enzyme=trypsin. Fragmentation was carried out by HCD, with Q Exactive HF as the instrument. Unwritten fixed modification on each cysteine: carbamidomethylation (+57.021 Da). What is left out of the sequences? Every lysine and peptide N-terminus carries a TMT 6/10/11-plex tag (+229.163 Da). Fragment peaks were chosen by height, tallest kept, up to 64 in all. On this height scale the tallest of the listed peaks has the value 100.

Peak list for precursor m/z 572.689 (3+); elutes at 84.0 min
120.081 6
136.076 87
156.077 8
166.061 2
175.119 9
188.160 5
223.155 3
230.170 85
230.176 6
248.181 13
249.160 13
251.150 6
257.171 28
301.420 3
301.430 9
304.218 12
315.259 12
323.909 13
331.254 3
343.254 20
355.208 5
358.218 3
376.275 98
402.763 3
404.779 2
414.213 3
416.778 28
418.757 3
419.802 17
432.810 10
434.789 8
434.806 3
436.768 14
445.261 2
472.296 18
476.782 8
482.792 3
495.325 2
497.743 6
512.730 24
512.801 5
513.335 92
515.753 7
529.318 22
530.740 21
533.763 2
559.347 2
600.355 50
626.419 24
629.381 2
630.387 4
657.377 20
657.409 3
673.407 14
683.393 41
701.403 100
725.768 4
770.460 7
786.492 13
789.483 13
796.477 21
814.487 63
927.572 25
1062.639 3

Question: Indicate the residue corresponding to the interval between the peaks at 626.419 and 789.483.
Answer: Subtraction gives 163.064, which matches the residue mass of tyrosine (Y) (163.063).

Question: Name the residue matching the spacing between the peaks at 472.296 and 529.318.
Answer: They sit 57.022 apart, and that matches glycine (G) (residue mass 57.021).

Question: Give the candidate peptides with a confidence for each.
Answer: IEGATLLYIHK [high]

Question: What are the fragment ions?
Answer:
* 701.403 = b5
* 376.275 = y1
* 513.335 = y2
* 136.076 = Y immonium
* 230.170 = cleaved tag
* 814.487 = b6
* 600.355 = b4
* 683.393 = b5-H2O
* 257.171 = y2++
* 927.572 = b7
* 626.419 = y3
* 529.318 = b3
* 796.477 = b6-H2O
* 343.254 = b1
* 472.296 = b2
* 673.407 = a5
* 786.492 = a6
* 789.483 = y4
* 315.259 = a1
* 251.150 = int IH
* 414.213 = int YIH
* 223.155 = int IH-CO
* 495.325 = y2-H2O